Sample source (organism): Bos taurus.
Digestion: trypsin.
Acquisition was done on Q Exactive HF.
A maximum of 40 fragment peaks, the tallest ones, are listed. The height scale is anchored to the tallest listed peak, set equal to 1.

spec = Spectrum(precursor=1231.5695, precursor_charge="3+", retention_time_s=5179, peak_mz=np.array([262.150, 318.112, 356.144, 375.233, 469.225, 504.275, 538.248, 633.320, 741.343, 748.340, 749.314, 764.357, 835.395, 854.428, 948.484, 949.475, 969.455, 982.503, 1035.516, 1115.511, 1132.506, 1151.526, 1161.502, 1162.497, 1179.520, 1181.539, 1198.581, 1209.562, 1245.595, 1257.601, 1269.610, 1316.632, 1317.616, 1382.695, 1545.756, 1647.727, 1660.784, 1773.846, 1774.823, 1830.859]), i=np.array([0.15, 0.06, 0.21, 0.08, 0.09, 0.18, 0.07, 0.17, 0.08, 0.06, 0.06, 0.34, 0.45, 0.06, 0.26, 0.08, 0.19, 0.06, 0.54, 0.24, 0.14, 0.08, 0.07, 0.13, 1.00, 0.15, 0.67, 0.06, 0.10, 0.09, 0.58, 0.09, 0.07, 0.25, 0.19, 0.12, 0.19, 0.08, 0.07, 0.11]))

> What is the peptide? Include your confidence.
MGELGLM[+15.9949]AM[+15.9949]NVPEELSGAGLDYLAYSIAMEEISR (85%)

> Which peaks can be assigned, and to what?
- b11+, 1179.520
- y10+, 1198.581
- y11+, 1269.610
- y9+, 1035.516
- y7+, 835.395
- y6+, 764.357
- y8+, 948.484
- y12+, 1382.695
- internal PEE, 356.144
- y14+, 1660.784
- y13+, 1545.756
- y4+, 504.275
- y5+, 633.320
- y2+, 262.150
- y10-NH3+, 1181.539
- b11-NH3+, 1162.497
- b15+, 1647.727
- y23++, 1257.601
- internal PEEL, 469.225
- y3+, 375.233
- y15+, 1773.846
- a11+, 1151.526
- b11-H2O+, 1161.502
- b7+, 748.340
- b3+, 318.112

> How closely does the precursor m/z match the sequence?
The theoretical m/z is 1231.5783, which gives an error of -7.1 ppm.

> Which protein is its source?
Short-chain specific acyl-CoA dehydrogenase, mitochondrial (ACADS, Q3ZBF6), residues 74 to 107.